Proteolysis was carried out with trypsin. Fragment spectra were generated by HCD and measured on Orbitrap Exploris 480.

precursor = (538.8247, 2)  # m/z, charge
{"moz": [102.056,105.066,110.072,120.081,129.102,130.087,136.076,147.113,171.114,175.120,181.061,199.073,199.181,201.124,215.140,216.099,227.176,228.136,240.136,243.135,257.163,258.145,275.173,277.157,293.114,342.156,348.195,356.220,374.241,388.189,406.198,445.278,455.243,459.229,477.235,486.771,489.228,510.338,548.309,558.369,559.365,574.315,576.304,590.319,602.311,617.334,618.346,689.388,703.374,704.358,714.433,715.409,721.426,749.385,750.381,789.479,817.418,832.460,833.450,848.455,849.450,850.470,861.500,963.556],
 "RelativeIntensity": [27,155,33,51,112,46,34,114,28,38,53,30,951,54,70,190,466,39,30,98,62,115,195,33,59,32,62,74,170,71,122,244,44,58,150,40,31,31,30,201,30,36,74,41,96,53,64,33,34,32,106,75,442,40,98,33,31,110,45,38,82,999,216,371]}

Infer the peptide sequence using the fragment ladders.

The neutral mass of the precursor (m/z 538.8247, 2+) is 1075.635 Da.

Reading from the C-terminal end, the y series starts at water plus a proton (19.018):
y1 147.113: +128.095 = K
y2 275.173: +128.060 = Q
y3 374.241: +99.068 = V
y4 445.278: +71.037 = A
y5 558.369: +113.091 = L/I
y6 721.426: +163.057 = Y
y7 850.470: +129.044 = E
y8 963.556: +113.086 = L/I
The gap from the last y ion to the whole peptide (MH+) is 113.09, which corresponds to L/I

Take a proton (1.007) as the start and read the b series from the N-terminus:
b2 227.176: +226.169 = a gap consistent with L/I + L/I
b3 356.220: +129.044 = E

For the matched peptide, ILEYLAVQK, the calculated mass is 1075.628 Da. The masses do not tell L from I, so that choice is not read from the ladders.

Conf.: 0.99
Marked peaks:
102.056	imm. E
129.102	y1-H2O
130.087	y1-NH3
136.076	imm. Y
147.113	y1
171.114	int AV
199.181	a2
215.140	int LE-CO
227.176	b2
228.136	int VQ
243.135	int LE
257.163	y2-H2O
258.145	y2-NH3
275.173	y2
277.157	int YL
293.114	int EY
348.195	int YLA
356.220	b3
374.241	y3
388.189	int LEY-H2O
406.198	int LEY
445.278	y4
477.235	int EYLA
558.369	y5
721.426	y6
832.460	y7-H2O
833.450	y7-NH3
850.470	y7
963.556	y8